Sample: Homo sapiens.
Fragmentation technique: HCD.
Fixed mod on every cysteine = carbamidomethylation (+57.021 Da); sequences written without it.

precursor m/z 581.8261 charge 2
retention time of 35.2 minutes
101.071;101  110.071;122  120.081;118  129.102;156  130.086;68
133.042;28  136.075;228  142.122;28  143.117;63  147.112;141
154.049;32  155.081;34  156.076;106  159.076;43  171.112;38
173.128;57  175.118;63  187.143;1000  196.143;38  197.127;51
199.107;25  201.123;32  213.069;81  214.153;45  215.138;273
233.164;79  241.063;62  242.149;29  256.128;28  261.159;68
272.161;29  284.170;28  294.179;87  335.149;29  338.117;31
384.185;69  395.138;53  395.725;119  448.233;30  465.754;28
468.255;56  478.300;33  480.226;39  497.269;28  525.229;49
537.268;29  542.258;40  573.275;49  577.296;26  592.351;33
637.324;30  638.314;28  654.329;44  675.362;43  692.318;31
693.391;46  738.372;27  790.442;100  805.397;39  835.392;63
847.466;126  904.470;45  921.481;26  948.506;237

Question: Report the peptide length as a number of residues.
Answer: Residues: 11.

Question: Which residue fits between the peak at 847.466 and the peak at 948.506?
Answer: The spacing comes out at 101.040. That corresponds to threonine (T), residue mass 101.048.

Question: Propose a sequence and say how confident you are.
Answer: TLTGPTNAIFK [very strong]

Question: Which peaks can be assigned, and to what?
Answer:
120.081 immonium F
129.102 y1-18
130.086 y1-17
147.112 y1
155.081 int GP
159.076 int TG
171.112 int PT-28
187.143 a2
197.127 b2-18
199.107 int PT
215.138 b2
233.164 int IF-28
256.128 int TGP
261.159 int IF
272.161 int LTG
294.179 y2
384.185 int PTNA
395.725 y7^2
465.754 y9-18^2
478.300 y4
497.269 int PTNAI
693.391 y6
738.372 b8-18
790.442 y7
847.466 y8
948.506 y9

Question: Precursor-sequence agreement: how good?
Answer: With a calculated m/z of 581.8270, the error comes to -1.5 ppm.

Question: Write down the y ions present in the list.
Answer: y1, y2, y4, y6, y7, y8 and y9.

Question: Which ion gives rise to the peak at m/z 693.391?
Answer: The peak at m/z 693.391 belongs to y6, i.e. the last 6 residues (TNAIFK), charge 1+.

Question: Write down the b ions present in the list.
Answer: b2.